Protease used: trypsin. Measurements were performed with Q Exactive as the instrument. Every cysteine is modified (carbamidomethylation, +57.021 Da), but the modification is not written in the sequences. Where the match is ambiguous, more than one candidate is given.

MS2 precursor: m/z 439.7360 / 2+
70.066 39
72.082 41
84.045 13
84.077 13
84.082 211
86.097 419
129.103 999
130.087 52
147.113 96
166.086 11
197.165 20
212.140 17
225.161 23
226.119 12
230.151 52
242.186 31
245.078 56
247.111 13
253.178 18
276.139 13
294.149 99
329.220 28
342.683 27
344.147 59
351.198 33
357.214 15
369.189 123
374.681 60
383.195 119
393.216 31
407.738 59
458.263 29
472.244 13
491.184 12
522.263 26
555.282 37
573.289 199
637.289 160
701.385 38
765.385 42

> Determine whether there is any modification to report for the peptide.
Yes. Present: oxidation on M6.

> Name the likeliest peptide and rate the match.
LKDEVM(ox)K [0.90]

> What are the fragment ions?
147.113 [y1], 294.149 [y2], 393.216 [y3], 522.263 [y4], 637.289 [y5], 765.385 [y6], 383.195 [y6 2+], 242.186 [b2], 357.214 [b3], 129.103 [y1-H2O], 130.087 [y1-NH3], 230.151 [y2-CH4SO], 276.139 [y2-H2O], 458.263 [y4-CH4SO], 573.289 [y5-CH4SO], 701.385 [y6-CH4SO], 351.198 [y6-CH4SO 2+], 374.681 [y6-NH3 2+], 225.161 [b2-NH3], 329.220 [a3], 407.738 [prec-CH4SO 2+], 344.147 [int. DEV], 472.244 [int. KDEV], 491.184 [int. DEVM(ox)], 72.082 [imm(V)], 84.045 [imm(E-H2O)], 84.082 [imm(K-NH3)], 86.097 [imm(L/I)]

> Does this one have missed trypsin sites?
1: after K2.

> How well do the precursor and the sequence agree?
The theoretical value, m/z 439.7362, yields a relative error of -0.5 ppm.

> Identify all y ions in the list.
y1, y2, y3, y4, y5 and y6.

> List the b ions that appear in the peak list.
b2 and b3.